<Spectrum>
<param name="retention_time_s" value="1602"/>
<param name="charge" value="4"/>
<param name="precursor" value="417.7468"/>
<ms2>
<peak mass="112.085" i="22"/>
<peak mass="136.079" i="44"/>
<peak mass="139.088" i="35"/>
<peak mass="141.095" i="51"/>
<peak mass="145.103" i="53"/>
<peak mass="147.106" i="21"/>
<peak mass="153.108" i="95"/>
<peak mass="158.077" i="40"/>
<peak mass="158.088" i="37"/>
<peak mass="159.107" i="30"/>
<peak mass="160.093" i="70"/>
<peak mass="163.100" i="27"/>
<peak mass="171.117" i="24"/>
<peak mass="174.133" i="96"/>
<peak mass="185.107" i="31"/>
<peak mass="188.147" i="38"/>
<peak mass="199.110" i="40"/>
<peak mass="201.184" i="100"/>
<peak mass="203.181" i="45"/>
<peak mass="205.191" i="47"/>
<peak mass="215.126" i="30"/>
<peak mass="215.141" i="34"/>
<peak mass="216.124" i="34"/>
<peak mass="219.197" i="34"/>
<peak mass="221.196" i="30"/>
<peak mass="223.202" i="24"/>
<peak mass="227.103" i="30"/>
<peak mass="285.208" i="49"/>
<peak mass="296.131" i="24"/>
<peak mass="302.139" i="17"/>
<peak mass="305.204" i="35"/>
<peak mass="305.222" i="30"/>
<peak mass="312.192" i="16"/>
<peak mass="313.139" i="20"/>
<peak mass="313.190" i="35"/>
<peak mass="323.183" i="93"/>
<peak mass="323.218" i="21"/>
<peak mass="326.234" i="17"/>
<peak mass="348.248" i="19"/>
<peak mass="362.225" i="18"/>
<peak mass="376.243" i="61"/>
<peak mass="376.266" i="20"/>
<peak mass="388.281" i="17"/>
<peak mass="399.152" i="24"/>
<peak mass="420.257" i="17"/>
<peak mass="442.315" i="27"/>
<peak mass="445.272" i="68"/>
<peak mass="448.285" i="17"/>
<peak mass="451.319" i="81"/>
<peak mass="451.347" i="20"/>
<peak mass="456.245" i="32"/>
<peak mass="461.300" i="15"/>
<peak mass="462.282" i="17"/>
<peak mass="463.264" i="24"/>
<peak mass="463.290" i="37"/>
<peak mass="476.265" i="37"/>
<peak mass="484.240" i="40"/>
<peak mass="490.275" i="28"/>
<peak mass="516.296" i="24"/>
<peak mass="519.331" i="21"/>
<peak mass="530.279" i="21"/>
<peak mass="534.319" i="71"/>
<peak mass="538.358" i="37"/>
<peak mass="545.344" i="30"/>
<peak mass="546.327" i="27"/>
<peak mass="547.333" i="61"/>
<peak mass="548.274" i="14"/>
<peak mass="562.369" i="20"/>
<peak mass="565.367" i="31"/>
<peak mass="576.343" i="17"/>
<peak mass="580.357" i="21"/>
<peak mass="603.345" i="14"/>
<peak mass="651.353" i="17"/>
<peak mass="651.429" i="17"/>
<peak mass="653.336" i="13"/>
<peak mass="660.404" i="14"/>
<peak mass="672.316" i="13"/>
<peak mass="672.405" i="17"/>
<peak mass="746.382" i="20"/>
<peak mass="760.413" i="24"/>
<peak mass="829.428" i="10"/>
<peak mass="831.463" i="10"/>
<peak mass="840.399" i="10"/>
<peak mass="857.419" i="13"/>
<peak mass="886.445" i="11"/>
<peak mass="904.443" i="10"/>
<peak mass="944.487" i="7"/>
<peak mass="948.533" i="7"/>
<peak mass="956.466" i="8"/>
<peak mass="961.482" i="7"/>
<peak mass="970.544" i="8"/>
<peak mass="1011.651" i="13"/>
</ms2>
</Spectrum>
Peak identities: 451.32 (y1), 538.36 (y2), 651.43 (y3), 603.35 (y9²⁺), 376.24 (b1), 463.29 (b2), 534.32 (b3), 760.41 (b5), 445.27 (b2-H2O), 829.43 (b6-H2O), 886.45 (b7-H2O)
Candidate: [iTRAQ8plex]-ASAPESGLLSK[iTRAQ8plex], 99%
PTMs: an iTRAQ 8-plex tag on the N-terminus and an iTRAQ 8-plex tag on K11; Mass error: -8.0 ppm; Bond coverage: 7 of 10; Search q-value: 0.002; Organism: Felis catus; Observed mass: 1666.958 Da; Order not shown by the fragments: P4-E5, S6-L8

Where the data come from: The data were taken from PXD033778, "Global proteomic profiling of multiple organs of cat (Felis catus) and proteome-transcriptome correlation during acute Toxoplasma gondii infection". This sample is of Felis catus origin. Experimental condition: time: 7 days post-infection. Digestion was done with trypsin. Run on TripleTOF 5600.